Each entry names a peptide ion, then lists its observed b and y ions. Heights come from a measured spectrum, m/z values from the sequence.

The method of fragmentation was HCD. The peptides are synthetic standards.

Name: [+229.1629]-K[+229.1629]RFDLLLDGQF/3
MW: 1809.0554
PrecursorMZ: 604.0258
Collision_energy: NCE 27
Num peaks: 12
166.086 100 y1
294.145 7 y2
351.166 4 y3
372.268 1 b2 2+
503.316 35 b4 2+
559.858 10 b5 2+
579.277 1 y5
616.400 30 b6 2+
672.942 38 b7 2+
730.456 61 b8 2+
758.966 59 b9 2+
822.995 97 b10 2+

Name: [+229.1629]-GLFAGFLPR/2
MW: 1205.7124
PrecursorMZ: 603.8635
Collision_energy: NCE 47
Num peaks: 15
175.119 35 y1
272.172 43 y2
287.192 41 b1
385.256 7 y3
400.276 43 b2
532.324 4 y4
547.344 47 b3
589.346 8 y5
618.381 37 b4
660.383 7 y6
675.403 100 b5
807.451 6 y7
822.471 20 b6
920.535 2 y8
935.555 2 b7

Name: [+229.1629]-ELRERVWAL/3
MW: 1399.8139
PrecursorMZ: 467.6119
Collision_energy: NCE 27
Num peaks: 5
132.102 12 y1
359.213 47 b1
465.269 6 y7 2+
521.811 100 y8 2+
644.388 6 y5

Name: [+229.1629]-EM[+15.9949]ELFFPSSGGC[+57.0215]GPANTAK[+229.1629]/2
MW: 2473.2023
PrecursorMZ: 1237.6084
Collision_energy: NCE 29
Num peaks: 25
359.213 10 b1
376.276 22 y1
447.313 10 y2
506.248 2 b2
548.361 10 y3
635.291 12 b3
662.403 10 y4
716.856 5 y13 2+
748.375 18 b4
830.493 12 y6
887.515 12 y7
895.443 38 b5
1042.512 52 b6
1047.545 5 y8
1104.567 8 y9
1161.588 15 y10
1226.596 2 b8
1248.620 10 y11
1313.629 2 b9
1335.652 8 y12
1432.705 100 y13
1579.774 27 y14
1587.702 2 b12
1726.842 12 y15
1839.926 5 y16

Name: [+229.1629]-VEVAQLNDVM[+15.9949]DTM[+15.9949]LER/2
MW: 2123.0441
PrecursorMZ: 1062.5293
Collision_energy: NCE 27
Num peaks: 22
175.119 62 y1
304.162 8 y2
329.239 85 b1
417.246 15 y3
458.281 100 b2
557.350 100 b3
628.387 69 b4
665.329 100 y5
756.445 77 b5
780.356 8 y6
869.529 54 b6
927.391 8 y7
983.572 23 b7
1026.459 54 y8
1098.599 92 b8
1141.486 8 y9
1197.668 23 b9
1255.529 15 y10
1368.613 15 y11
1459.730 31 b11
1496.672 8 y12
1567.709 8 y13

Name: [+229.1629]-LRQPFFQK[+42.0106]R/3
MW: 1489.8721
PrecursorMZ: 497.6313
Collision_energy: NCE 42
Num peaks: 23
175.119 99 y1
250.181 100 b2 2+
310.679 2 y4 2+
314.211 24 b3 2+
343.254 38 b1
345.224 31 y2
362.737 14 b4 2+
432.740 7 y6 2+
436.271 39 b5 2+
473.283 49 y3
499.355 49 b2
509.805 25 b6 2+
573.835 33 b7 2+
574.820 9 y8 2+
620.352 82 y4
627.414 3 b3
658.887 8 b8 2+
767.420 34 y5
864.473 51 y6
871.535 4 b5
992.531 10 y7
1018.604 3 b6
1146.662 3 b7